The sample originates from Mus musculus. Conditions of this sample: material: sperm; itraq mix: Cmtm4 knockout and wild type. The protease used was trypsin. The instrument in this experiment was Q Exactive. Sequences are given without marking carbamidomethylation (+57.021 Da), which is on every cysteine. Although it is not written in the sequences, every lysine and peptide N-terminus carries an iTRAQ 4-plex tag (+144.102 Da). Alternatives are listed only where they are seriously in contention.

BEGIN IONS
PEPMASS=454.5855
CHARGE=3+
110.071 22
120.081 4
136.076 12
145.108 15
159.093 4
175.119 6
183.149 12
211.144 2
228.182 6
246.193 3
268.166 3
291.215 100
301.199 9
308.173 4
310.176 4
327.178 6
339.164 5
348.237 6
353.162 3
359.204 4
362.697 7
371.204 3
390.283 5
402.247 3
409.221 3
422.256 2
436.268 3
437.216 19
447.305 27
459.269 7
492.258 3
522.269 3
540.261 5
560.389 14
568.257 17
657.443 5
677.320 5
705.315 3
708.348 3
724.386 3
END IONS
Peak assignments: y1 +K = 291.22, y2 +V = 390.28, y3 +G = 447.31, y4 +L = 560.39, y5 +P = 657.44, b1 +Y = 308.17, b2 +E = 437.22, b3 +M = 568.26, b4 +H = 705.32, b4(2+) = 353.16, a2 = 409.22, a3 = 540.26, a4 = 677.32, PL-CO internal = 183.15, PL internal = 211.14, PLG internal = 268.17, Imm-H = 110.07, Imm-Y = 136.08, cleaved tag = 145.11
Peptide call: YEMHPLGVK - almost certain
PTMs: only the fixed ones; Theoretical neutral mass: 1360.7417 Da; Precursor error: -5.1 ppm; Bonds covered: 8 of 8; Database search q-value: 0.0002; From protein: D-beta-hydroxybutyrate dehydrogenase, mitochondrial (Bdh1, Q80XN0); Residues: 224-232; Precursor neutral mass: 1360.735 Da; Order taken from the database: none